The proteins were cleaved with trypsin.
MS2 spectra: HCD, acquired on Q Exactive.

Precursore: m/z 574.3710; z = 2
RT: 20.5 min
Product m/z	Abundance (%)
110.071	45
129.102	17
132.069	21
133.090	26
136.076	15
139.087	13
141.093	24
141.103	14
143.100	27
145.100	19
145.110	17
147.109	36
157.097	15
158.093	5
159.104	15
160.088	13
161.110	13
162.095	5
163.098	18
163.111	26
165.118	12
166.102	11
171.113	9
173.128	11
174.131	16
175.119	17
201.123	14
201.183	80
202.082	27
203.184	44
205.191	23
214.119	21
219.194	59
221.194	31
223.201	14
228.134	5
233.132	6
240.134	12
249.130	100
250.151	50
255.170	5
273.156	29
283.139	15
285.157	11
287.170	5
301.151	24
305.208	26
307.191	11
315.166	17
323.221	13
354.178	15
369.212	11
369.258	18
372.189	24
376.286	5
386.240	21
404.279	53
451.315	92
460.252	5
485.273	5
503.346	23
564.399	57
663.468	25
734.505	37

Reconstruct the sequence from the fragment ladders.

For the precursor at m/z 574.3710 in charge state 2+, the neutral mass is 1146.727 Da.

y series, read from the C-terminus, starting from water plus a proton (19.018):
y1 451.315: +432.297 = K(+304.21)
y2 564.399: +113.084 = L/I
y3 663.468: +99.069 = V
y4 734.505: +71.037 = A
Subtract the last y ion from the whole peptide (MH+): 413.23 = a gap, not read here

b series from the N-terminal end, starting value H+ (1.007):
b2 201.123: +200.116 = a gap that could be L/I + S, or T + V
b? 315.166: +114.043 = a mass that would fit N, or G + G
b? 485.273: +170.107 = a gap that could be A + V, or G + L/I
Spacing between the final b ion and MH+ minus water: 644.45 = a gap, not read here

b 315.166 plus y 734.505 differs from the neutral mass plus two protons by 99.07 = V

Together the steps give <200.116><114.043>VAVLK(itraq8), with each open stretch written as its mass. Leu and Ile weigh the same, so both are written L.

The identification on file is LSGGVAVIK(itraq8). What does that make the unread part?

200.116 = LS (calculated 200.116)
114.043 = GG (calculated 114.043)
Its calculated mass is 1146.728 Da, and the precursor gives 1146.727.

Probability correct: 99%
Annotation: 173.13 a2 | 201.12 b2 | 240.13 b3-H2O | 287.17 a4 | 315.17 b4 | 451.32 y1 | 485.27 b6 | 564.40 y2 | 663.47 y3 | 734.51 y4